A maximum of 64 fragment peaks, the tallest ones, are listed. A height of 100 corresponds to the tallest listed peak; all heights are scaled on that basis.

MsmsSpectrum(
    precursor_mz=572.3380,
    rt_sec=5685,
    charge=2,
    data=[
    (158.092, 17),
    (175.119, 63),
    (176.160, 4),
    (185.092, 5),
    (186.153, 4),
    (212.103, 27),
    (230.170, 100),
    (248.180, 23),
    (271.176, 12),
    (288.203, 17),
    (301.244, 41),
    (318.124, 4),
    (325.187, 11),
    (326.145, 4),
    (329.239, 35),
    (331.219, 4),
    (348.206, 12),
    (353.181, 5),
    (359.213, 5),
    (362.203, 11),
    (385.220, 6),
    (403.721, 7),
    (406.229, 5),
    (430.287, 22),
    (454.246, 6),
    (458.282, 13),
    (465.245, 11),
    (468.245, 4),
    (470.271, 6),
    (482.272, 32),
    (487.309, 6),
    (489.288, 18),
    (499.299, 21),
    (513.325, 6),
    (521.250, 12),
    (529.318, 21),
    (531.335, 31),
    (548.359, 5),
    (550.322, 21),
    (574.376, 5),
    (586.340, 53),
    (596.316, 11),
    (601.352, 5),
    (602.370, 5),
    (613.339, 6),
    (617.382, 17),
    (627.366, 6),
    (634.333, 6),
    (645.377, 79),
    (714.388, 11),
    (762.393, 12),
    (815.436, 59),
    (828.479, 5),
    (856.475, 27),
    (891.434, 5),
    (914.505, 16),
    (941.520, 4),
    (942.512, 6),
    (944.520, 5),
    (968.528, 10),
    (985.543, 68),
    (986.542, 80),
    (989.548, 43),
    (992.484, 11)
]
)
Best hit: [TMT6plex]-VTTNPNLR, confident, 99%
Modifications: a TMT 6/10/11-plex tag on the N-terminus
Monoisotopic mass: 1142.6611 Da
Error: +0.3 ppm
Explained intensity: 55%
Bond coverage: 6 of 7
Identified fragments: cleaved tag 230.17, b4 645.38, y1 175.12, y7 815.44, a1 301.24, b1 329.24, y4-NH3 482.27, b3 531.34, int NP 212.10, b6 856.48, b2 430.29, y4 499.30, y1-NH3 158.09, a4 617.38, y2 288.20, y2-NH3 271.18, y5-NH3 596.32, int PNL 325.19, y6 714.39, b3-H2O 513.33, y5 613.34, b4-H2O 627.37, y3-NH3 385.22, a6 828.48, int NPN 326.15
Apparently also in the isolation window: [TMT6plex]-EVAGHTEQLQMSR [z=3] - b2 458.28, y4 521.25, b3 529.32, b4 586.34, y5 634.33, y6 762.39, y7 891.43, y8 992.48

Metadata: Material from Homo sapiens was analysed. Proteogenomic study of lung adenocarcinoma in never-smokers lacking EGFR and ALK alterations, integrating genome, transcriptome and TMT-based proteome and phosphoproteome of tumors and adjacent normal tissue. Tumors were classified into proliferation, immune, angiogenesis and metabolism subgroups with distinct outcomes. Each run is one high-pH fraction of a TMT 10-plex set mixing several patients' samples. Sample details: material: lung tissue; clinical group: never-smoker lung adenocarcinoma without EGFR or ALK alteration; extract: tryptic peptides, high-pH reversed-phase fraction, global proteome; fraction: 19. The enzyme used for digestion was trypsin. Run on Q Exactive, fragmented with HCD.